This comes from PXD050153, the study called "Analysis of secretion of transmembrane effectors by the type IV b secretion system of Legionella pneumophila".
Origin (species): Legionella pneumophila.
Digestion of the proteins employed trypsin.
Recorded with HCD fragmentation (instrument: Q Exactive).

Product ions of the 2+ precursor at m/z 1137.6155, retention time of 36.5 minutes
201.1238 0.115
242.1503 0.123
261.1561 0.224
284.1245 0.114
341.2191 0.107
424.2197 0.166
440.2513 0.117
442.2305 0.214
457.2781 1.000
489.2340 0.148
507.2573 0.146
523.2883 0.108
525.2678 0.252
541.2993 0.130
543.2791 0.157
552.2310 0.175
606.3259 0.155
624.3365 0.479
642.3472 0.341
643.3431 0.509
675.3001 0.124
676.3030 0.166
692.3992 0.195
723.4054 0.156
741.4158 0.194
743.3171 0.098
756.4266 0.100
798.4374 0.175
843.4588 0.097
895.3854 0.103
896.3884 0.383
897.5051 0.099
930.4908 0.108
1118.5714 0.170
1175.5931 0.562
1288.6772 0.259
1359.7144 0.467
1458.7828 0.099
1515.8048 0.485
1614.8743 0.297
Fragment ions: 261.1561: y2+; 457.2781: y4+; 643.3431: y6+; 756.4266: y7+; 843.4588: y8+; 930.4908: y9+; 1118.5714: y11+; 1175.5931: y12+; 1288.6772: y13+; 1359.7144: y14+; 1458.7828: y15+; 1515.8048: y16+; 1614.8743: y17+; 201.1238: b2+; 440.2513: y4-NH3+; 442.2305: b5-H2O+; 543.2791: b6-H2O+; 642.3472: b7-H2O+; 741.4158: b8-H2O+; 798.4374: b9-H2O+; 897.5051: b10-H2O+; 242.1503: AIG internal; 284.1245: GEP internal; 341.2191: GVAI internal
Top hit: TVGTTTVVGVAIGSTSSIGEPVNK
Estimated probability: 0.99
Other possibilities: none found
Modified residues: none; Calculated mass: 2273.2115 Da; Precursor error: +2.2 ppm; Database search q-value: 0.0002; Protein: Porin family protein (JBJ86_06135, A0AAN5PIP3); Residues: 171-194; Protein's organism: Legionella pneumophila; Observed mass: 2273.216 Da; Cleavage: one end was not made by the enzyme; Order not shown by the fragments: T1-V2, G3-V7, S14-T15, G19-E20, P21-V22, N23-K24